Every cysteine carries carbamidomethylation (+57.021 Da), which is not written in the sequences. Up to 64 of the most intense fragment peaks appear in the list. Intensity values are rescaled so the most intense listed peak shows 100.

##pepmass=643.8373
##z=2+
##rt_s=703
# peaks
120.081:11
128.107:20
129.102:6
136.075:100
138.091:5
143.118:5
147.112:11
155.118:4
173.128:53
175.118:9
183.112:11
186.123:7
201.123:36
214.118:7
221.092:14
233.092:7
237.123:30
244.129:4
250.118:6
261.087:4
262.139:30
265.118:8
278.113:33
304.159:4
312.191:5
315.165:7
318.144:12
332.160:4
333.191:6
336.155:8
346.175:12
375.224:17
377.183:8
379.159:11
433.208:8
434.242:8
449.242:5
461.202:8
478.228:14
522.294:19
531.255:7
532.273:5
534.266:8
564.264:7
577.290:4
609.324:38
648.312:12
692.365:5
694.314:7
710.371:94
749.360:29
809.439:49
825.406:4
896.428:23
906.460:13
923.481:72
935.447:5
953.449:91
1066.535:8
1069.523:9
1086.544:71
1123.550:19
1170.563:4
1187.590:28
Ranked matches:
1. VTYNVTSFIDK: 0.99
Theoretical neutral mass: 1285.6554 Da | Precursor mass error: +3.6 ppm | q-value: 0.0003 | Measured neutral mass: 1285.660 Da | Residues the ladder does not order: none
Assignments:
ion	m/z
F immonium	120.081
y_1-H2O	129.102
Y immonium	136.075
y_1	147.112
a_2	173.128
b_2-H2O	183.112
internal NV-CO	186.123
b_2	201.123
internal NV	214.118
internal TY-CO	237.123
y_2-H2O	244.129
internal YN-CO	250.118
y_2	262.139
internal TY	265.118
internal YN	278.113
internal NVT	315.165
internal TSF-H2O	318.144
internal TSF	336.155
b_3-H2O	346.175
y_3	375.224
internal YNV	377.183
internal TYN	379.159
internal TSFI	449.242
b_4-NH3	461.202
b_4	478.228
y_4	522.294
y_5	609.324
y_6-H2O	692.365
y_6	710.371
y_7	809.439
y_8-NH3	906.460
y_8	923.481
y_9-NH3	1069.523
y_9	1086.544
y_10-NH3	1170.563
y_10	1187.590

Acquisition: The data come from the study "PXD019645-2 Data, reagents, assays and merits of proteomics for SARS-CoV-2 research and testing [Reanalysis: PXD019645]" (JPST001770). Digestion was done with trypsin. Instrument = Orbitrap Fusion Lumos.